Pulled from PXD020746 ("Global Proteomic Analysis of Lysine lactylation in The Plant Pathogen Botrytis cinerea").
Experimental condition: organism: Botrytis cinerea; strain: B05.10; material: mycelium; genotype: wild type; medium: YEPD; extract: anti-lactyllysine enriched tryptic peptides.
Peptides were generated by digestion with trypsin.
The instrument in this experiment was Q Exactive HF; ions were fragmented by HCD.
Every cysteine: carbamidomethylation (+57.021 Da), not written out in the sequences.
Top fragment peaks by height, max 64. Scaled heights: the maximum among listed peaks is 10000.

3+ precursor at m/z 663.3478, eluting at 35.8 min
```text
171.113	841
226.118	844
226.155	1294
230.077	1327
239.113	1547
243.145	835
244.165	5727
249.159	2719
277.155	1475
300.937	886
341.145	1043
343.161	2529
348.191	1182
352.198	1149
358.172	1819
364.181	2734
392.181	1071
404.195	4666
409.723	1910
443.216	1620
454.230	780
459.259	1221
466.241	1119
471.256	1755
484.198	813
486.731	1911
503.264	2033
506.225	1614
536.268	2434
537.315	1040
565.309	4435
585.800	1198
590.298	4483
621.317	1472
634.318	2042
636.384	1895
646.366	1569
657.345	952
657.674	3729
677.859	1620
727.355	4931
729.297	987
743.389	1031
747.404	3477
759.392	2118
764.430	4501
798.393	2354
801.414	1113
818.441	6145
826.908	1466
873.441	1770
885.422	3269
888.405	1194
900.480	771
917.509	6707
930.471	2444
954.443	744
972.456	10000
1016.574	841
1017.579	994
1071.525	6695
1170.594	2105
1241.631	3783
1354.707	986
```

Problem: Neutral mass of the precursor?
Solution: The expression (m/z − 1.00728) × 3 evaluates to 1987.022 Da.

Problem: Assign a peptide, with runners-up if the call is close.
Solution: KNDIYIAVVSSAHSVCPK
ID confidence: very high, 99%

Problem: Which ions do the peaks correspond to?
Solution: 171.11 (AV internal), 226.12 (b2-NH3), 226.16 (y2-H2O), 230.08 (ND internal), 243.15 (b2), 244.17 (y2), 249.16 (IY-CO internal), 277.16 (IY internal), 341.15 (b3-NH3), 343.16 (NDI internal), 348.19 (YIA internal), 358.17 (b3), 364.18 (y6^2+), 392.18 (DIY internal), 404.20 (y3), 409.72 (b7^2+), 443.22 (y8^2+), 454.23 (b4-NH3), 459.26 (b8^2+), 471.26 (b4), 484.20 (HSVC internal), 486.73 (y9^2+), 503.26 (y4), 506.23 (NDIY internal), 536.27 (y10^2+), 585.80 (y11^2+), 590.30 (y5), 621.32 (y12^2+), 634.32 (b5), 657.35 (parent-H2O^3+), 657.67 (parent-NH3^3+), 677.86 (y13^2+), 727.36 (y6), 743.39 (b14^2+), 747.40 (b6), 759.39 (y14^2+), 798.39 (y7), 801.41 (b7-NH3), 818.44 (b7), 873.44 (y16^2+), 885.42 (y8), 900.48 (b8-NH3), 917.51 (b8), 930.47 (y17^2+), 954.44 (y9-H2O), 972.46 (y9), 1016.57 (b9), 1017.58 (b9 isotope), 1071.53 (y10), 1170.59 (y11), 1241.63 (y12), 1354.71 (y13)

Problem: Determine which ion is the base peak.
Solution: m/z 972.456: y9, the last 9 residues (SSAHSVCPK), charge 1+.

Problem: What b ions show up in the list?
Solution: b2, b3, b4, b5, b6, b7, b8, b9 and b14.